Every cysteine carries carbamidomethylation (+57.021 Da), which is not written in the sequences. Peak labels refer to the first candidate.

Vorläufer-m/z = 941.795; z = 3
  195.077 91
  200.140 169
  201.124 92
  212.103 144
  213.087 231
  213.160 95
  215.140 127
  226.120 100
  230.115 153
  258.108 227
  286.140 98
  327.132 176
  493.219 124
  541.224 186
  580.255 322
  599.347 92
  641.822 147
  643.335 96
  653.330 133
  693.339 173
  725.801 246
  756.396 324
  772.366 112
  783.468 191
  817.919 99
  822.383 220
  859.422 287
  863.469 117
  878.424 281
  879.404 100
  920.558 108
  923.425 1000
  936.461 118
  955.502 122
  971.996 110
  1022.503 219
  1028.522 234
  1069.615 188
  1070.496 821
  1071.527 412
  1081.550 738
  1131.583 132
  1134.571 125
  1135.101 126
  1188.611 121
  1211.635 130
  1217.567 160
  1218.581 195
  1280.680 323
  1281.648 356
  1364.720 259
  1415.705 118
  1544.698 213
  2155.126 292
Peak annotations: 493.219 [y3]; 580.255 [y4]; 693.339 [y5]; 822.383 [y6]; 923.425 [y7]; 1070.496 [y8]; 1217.567 [y9]; 200.140 [b2]; 783.468 [b7]; 1280.680 [b12]; 286.140 [IGD internal]; 327.132 [PDN internal]; 1218.581 [y9+i]
Candidate peptides:
1. AKPPLYIGDLPDPDNFFTELSCWK (0.90)
Mods: only the fixed ones | Explained intensity: 34% | Bond coverage: 10 of 23 | Source protein: Uncharacterized protein si:dkey-250d21.1 (si:dkey-250d21.1, A0A8M1RR96) | Protein positions: 1195-1218 | Taxon: Danio rerio | Observed mass: 2822.363 Da | Order taken from the database: A1-K2, P3-I7, G8-D12, P13-N15, C22-K24

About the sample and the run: The sample is from Danio rerio. Digestion was done with trypsin. The mass spectrometer used for acquisition was Q Exactive HF. Fragment peaks have been charge-reduced to 1+ wherever their charge could be determined.